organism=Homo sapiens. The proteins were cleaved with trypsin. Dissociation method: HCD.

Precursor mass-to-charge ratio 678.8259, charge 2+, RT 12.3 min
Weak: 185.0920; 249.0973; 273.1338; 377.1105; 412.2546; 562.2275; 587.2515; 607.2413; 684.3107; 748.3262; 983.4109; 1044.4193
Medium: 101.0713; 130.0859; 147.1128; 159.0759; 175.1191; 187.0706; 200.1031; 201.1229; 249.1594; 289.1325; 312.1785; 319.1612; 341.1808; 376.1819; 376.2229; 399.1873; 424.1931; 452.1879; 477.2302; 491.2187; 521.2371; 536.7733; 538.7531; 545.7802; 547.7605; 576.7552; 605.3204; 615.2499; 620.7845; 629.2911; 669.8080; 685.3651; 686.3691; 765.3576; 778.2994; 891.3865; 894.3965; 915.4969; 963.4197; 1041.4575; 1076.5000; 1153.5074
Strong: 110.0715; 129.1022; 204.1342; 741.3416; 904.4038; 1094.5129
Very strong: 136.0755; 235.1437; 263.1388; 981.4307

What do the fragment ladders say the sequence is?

Precursor record: m/z 678.8259 | charge 2+ | neutral mass 1355.637 Da.

y-ion series, C-terminus onward, starting at 19.018 (water plus a proton):
y1 147.1128: +128.0950 = K
y2 204.1342: +57.0214 = G
y3 319.1612: +115.0270 = a gap consistent with D
y4 376.1819: +57.0207 = G
y5 477.2302: +101.0483 = T
y6 605.3204: +128.0902 = K
y7 765.3576: +160.0372 = C(+57.02)
y8 894.3965: +129.0389 = E
y9 981.4307: +87.0342 = S
y10 1094.5129: +113.0822 = L/I
From the last y ion up to MH+: 262.13 = a gap that fits V + Y (order open)

In the b series, reading runs from the N-terminus and begins at a proton (1.007):
b2 263.1388: +262.1315 = a gap that fits V + Y (order open)
b3 376.2229: +113.0841 = L/I

Reading, N- to C-terminus: [262.1315]LSEC(cam)KTG[115.0270]GK (unresolved stretches are given as masses). I and L are not distinguished.

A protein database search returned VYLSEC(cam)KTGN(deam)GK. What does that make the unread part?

Gap 262.1315 -> VY (262.132)
Gap 115.0270 -> N(deam) (115.027)
Its calculated mass is 1355.639 Da, and the precursor gives 1355.637.

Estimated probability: 99%
Peak labels: 235.14 -> a2 | 263.14 -> b2 | 136.08 -> immonium Y | 981.43 -> y9 | 1094.51 -> y10 | 204.13 -> y2 | 129.10 -> y1-H2O | 547.76 -> y10^2 | 629.29 -> y11^2 | 765.36 -> y7 | 491.22 -> y9^2 | 147.11 -> y1 | 477.23 -> y5 | 894.40 -> y8 | 319.16 -> y3 | 963.42 -> y9-H2O | 376.18 -> y4 | 289.13 -> int. C(cam)K | 605.32 -> y6 | 1076.50 -> y10-H2O | 538.75 -> y10-H2O^2 | 376.22 -> b3 | 130.09 -> y1-NH3 | 159.08 -> int. TG | 620.78 -> y11-NH3^2 | 201.12 -> int. LS | 748.33 -> y7-NH3 | 377.11 -> int. SEC(cam)